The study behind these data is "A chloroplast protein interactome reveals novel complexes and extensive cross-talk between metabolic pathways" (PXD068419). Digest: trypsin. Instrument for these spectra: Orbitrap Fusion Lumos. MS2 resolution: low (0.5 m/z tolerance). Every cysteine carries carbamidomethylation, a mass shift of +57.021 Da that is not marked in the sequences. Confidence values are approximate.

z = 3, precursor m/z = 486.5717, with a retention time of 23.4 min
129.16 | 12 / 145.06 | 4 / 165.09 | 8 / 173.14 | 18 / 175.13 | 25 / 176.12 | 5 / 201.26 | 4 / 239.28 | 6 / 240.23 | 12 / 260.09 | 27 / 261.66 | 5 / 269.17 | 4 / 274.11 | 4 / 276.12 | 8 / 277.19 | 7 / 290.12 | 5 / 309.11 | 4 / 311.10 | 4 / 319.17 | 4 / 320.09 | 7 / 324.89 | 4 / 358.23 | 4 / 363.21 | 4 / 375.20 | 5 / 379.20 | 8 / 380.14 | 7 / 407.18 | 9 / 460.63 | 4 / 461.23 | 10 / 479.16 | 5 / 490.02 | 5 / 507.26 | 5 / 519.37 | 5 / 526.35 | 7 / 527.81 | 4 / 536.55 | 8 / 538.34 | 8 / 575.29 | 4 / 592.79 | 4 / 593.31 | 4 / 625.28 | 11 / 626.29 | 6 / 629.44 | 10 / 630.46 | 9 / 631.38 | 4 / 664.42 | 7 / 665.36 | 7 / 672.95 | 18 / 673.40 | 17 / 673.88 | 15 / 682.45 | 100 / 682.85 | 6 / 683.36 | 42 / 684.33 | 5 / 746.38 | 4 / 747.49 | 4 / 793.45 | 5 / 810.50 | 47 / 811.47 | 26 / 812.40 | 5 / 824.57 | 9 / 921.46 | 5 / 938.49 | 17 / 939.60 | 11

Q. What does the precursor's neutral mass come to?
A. 1456.693 Da [(m/z − 1.00728) × 3].

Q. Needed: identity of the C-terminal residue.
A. Arginine (R)

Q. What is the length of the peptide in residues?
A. Residues: 13.

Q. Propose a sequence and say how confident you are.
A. ISGDFQKGSYAER, 0.99

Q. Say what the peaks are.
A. y1 (175.13); y3 (375.20); y4 (538.34); y5 (625.28); y6 (682.45); y7 (810.50); y8 (938.49); y11²⁺ (629.44); y12²⁺ (672.95); b2 (201.26); y3-NH3 (358.23); y7-NH3 (793.45); y8-NH3 (921.46); b3-H2O (240.23); a2 (173.14); b9²⁺ or y8-NH3²⁺ (461.23); y7+i (811.47); y8+i (939.60)

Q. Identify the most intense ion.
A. The peak at m/z 682.45 belongs to y6, i.e. the last 6 residues (GSYAER), charge 1+.